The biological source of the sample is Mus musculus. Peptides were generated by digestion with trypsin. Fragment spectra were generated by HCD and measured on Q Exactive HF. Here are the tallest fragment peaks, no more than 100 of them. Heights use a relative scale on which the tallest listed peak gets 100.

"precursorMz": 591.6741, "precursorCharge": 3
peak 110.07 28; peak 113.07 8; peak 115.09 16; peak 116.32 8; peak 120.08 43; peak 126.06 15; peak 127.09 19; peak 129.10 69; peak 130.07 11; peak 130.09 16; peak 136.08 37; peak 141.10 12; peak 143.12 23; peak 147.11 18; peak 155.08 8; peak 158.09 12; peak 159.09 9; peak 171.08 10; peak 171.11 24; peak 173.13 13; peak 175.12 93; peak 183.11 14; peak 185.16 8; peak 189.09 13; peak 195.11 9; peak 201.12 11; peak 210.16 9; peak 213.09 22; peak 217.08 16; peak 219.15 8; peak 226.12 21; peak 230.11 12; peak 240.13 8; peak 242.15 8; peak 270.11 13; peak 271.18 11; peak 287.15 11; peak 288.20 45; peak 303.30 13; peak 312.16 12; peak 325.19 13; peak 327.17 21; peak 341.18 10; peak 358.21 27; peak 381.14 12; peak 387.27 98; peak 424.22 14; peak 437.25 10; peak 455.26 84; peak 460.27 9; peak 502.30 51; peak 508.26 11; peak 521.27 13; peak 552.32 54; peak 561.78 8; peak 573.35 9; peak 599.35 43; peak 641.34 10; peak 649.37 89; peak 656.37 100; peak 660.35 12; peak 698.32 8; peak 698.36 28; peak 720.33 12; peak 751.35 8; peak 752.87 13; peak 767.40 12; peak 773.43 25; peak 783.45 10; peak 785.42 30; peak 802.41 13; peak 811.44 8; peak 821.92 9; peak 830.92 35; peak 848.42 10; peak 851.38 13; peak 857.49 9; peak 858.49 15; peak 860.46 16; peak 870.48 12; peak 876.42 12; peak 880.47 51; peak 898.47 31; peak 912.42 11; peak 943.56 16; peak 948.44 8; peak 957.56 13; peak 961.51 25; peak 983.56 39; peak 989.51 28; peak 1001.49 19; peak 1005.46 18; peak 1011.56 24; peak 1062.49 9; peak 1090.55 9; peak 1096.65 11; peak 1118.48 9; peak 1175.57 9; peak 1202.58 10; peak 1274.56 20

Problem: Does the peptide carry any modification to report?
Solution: No.

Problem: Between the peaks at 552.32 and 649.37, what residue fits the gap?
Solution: It works out to 97.05, which fits proline (P) (residue mass 97.05).

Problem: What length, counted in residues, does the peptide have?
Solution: Its length is 19 residues.

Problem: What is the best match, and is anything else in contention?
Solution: ARPTSAGGLSLLPPPPGGK
P(correct): 0.99
Also possible: none

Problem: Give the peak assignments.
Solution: 147.11 (y1) | 358.21 (y4) | 455.26 (y5) | 552.32 (y6) | 649.37 (y7) | 325.19 (y7(2+)) | 773.43 (y17(2+)) | 641.34 (b7) | 698.36 (b8) | 811.44 (b9) | 898.47 (b10) | 1011.56 (b11) | 129.10 (y1-18) | 130.09 (y1-17) | 341.18 (y4-17) | 880.47 (b10-18) | 783.45 (a9) | 870.48 (a10) | 983.56 (a11)
Probable second peptide in the scan: LGVFRAESEEGPDVLR [z=3] - 171.11 (b2) | 175.12 (y1) | 288.20 (y2) | 387.27 (y3) | 502.30 (y4) | 573.35 (b5) | 599.35 (y5) | 656.37 (y6) | 785.42 (y7) | 860.46 (b8) | 989.51 (b9) | 1001.49 (y9) | 1175.57 (b11)